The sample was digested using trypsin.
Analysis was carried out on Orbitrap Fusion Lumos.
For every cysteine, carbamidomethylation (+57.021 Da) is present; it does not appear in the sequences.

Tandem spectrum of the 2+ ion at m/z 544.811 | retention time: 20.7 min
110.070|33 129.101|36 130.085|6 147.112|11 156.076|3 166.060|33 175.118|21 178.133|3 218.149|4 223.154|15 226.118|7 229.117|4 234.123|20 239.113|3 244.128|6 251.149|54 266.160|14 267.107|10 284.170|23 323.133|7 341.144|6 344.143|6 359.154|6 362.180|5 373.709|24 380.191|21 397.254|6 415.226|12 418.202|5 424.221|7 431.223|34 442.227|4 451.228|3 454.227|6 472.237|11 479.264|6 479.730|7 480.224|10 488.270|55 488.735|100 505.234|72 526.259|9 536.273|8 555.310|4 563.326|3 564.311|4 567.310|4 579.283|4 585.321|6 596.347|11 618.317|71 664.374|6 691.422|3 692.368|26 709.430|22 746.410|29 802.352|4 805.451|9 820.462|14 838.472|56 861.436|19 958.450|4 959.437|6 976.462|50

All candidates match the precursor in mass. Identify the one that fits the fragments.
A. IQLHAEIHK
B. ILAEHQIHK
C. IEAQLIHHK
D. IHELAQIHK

The answer is D. Number of matched b and y ions: 7 for A, 7 for B, 6 for C and 12 for D.

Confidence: near certain, 99%
Annotation: 147.112 (y1); 284.170 (y2); 397.254 (y3); 596.347 (y5); 709.430 (y6); 838.472 (y7); 488.270 (y8^2+); 251.149 (b2); 380.191 (b3); 564.311 (b5); 692.368 (b6); 805.451 (b7); 129.101 (y1-H2O); 130.085 (y1-NH3); 266.160 (y2-H2O); 820.462 (y7-H2O); 479.264 (y8-H2O^2+); 362.180 (b3-H2O); 223.154 (a2); 664.374 (a6); 442.227 (internal ELAQ); 451.228 (internal HELA); 110.070 (imm H)